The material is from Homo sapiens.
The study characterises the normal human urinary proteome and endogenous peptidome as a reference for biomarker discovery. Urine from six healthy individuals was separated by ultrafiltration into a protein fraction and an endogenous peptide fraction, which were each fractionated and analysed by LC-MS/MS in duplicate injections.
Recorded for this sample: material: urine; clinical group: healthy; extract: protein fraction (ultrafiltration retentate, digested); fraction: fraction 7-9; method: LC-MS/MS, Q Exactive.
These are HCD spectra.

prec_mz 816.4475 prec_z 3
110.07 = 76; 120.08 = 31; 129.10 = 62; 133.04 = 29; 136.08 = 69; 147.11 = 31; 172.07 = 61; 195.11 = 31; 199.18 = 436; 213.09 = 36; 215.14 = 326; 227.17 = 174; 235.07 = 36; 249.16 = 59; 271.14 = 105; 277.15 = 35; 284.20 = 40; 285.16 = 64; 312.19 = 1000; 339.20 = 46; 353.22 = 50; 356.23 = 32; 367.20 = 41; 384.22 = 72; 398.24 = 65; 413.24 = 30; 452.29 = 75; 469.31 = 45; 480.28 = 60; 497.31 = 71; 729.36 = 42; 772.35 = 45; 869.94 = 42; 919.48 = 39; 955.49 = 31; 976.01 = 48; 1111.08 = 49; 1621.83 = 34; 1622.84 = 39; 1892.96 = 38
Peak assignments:
  110.07 H immonium
  120.08 F immonium
  133.04 C(cam) immonium
  172.07 int. GN
  195.11 int. PP
  199.18 a2
  215.14 y2
  227.17 b2
  271.14 int. GNV
  284.20 b3
  285.16 int. LGN
  312.19 y3
  384.22 int. LGNV
  398.24 b4
  413.24 y4
  469.31 a5
  480.28 b5-NH3
  497.31 b5
  869.94 y15++
  919.48 y16++
  976.01 y17++
  1111.08 y20++
Candidate: LLGNVLVC[Carbamidomethyl]VLAHHFGKEFTPPV
Confidence: probable
Precursor mass error: +0.5 ppm; Matched intensity: 78%; Bond coverage: 9 of 21; Species: Homo sapiens; Precursor neutral mass: 2446.321 Da